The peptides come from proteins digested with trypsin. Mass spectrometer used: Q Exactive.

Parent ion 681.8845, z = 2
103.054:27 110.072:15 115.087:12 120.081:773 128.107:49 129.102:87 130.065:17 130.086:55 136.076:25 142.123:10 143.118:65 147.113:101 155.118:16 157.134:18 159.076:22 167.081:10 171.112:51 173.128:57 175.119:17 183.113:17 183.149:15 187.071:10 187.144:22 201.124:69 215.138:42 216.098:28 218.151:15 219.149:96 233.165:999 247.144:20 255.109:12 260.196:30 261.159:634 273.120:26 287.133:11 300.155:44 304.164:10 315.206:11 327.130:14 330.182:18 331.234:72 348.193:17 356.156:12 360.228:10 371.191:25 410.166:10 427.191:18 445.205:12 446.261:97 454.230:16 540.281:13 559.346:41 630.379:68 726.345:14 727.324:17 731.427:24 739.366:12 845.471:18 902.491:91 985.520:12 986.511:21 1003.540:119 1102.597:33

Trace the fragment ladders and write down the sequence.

The precursor m/z of 681.8845 at charge 2+ translates to a neutral mass of 1361.754 Da.

y ladder, starting at 19.018 for water plus a proton, read from the C-terminus:
y1 147.113: +128.095 = K
y2 260.196: +113.083 = L/I
y3 331.234: +71.038 = A
y4 446.261: +115.027 = D
y5 559.346: +113.085 = L/I
y6 630.379: +71.033 = A
y7 731.427: +101.048 = T
y8 845.471: +114.044 = N
y9 902.491: +57.020 = G
y10 1003.540: +101.049 = T
Delta mass, final y ion to intact peptide (MH+): 359.22 = a gap, left open

Reading from the N-terminal end, the b series starts at a proton (1.007):
b2 261.159: +260.152 = tentatively F + L/I, order unknown
b3 360.228: +99.069 = V

Sequence with mass gaps: {260.152}VTGNTALDALK. L is written for L/I.

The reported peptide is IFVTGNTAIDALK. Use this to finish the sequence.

260.152 = IF (calculated 260.152)
Its calculated mass is 1361.755 Da, and the precursor gives 1361.754.

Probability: 99%
Assignments: 233.17 [a2], 120.08 [imm. F], 261.16 [b2], 1003.54 [y10], 147.11 [y1], 446.26 [y4], 219.15 [int FV-CO], 902.49 [y9], 129.10 [y1-H2O], 331.23 [y3], 201.12 [int VT], 630.38 [y6], 173.13 [int VT-CO], 130.09 [y1-NH3], 300.16 [int AID], 559.35 [y5], 260.20 [y2], 216.10 [int NT], 273.12 [int TGN], 371.19 [int AIDA], 731.43 [y7], 159.08 [int TG], 986.51 [y10-NH3], 247.14 [int FV], 845.47 [y8], 330.18 [int FVT-H2O], 348.19 [int FVT], 183.11 [int VT-H2O], 255.11 [int TGN-H2O], 287.13 [int NTA], 360.23 [b3], 187.07 [int DA]